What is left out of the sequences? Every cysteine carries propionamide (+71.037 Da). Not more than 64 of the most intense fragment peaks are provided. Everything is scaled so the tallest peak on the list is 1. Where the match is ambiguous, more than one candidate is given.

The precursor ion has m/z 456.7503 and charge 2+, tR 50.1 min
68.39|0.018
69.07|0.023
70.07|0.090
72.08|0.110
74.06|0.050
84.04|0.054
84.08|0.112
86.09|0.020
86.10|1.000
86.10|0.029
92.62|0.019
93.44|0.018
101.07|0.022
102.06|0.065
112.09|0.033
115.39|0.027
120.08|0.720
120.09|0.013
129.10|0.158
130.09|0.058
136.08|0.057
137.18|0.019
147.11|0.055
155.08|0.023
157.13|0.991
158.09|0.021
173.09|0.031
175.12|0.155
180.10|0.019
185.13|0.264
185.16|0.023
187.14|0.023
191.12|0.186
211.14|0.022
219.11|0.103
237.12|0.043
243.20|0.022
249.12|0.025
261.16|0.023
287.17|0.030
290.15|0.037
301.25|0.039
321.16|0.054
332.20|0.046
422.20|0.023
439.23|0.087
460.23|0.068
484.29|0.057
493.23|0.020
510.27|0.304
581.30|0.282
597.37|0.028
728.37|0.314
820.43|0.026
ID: AIFAATYR
Probability: 98%
Modified residues: none
Formula: C43H65N11O11
Monoisotopic mass: 911.4865 Da
Error: -0.5 ppm
Backbone bonds with an ion: 5 of 7
Measured neutral mass: 911.486 Da
Residues the ladder does not order: A1-I2, T6-Y7
Assignments:
68.39|0.018 none
69.07|0.023 none
70.07|0.090 none
72.08|0.110 none
74.06|0.050 imm. T
84.04|0.054 none
84.08|0.112 none
86.09|0.020 none
86.10|1.000 imm. L/I
86.10|0.029 none
92.62|0.019 none
93.44|0.018 none
101.07|0.022 none
102.06|0.065 none
112.09|0.033 imm. R-NH3
115.39|0.027 none
120.08|0.720 imm. F
120.09|0.013 none
129.10|0.158 none
130.09|0.058 none
136.08|0.057 imm. Y
137.18|0.019 none
147.11|0.055 none
155.08|0.023 int. AT-H2O
157.13|0.991 a2+
158.09|0.021 y1-NH3+
173.09|0.031 int. AT
175.12|0.155 y1+
180.10|0.019 none
185.13|0.264 b2+
185.16|0.023 none
187.14|0.023 none
191.12|0.186 int. FA-CO
211.14|0.022 none
219.11|0.103 int. FA
237.12|0.043 none
243.20|0.022 none
249.12|0.025 none
261.16|0.023 int. IF
287.17|0.030 none
290.15|0.037 int. FAA
301.25|0.039 none
321.16|0.054 y2-NH3+
332.20|0.046 b3+
422.20|0.023 y3-NH3+
439.23|0.087 y3+
460.23|0.068 none
484.29|0.057 none
493.23|0.020 y4-NH3+
510.27|0.304 y4+
581.30|0.282 y5+
597.37|0.028 none
728.37|0.314 y6+
820.43|0.026 none

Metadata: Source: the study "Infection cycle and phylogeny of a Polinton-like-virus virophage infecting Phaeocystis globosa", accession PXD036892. Recorded for this sample: method: Q Exactive HF. Proteins were cut into peptides with trypsin. Fragmentation = HCD.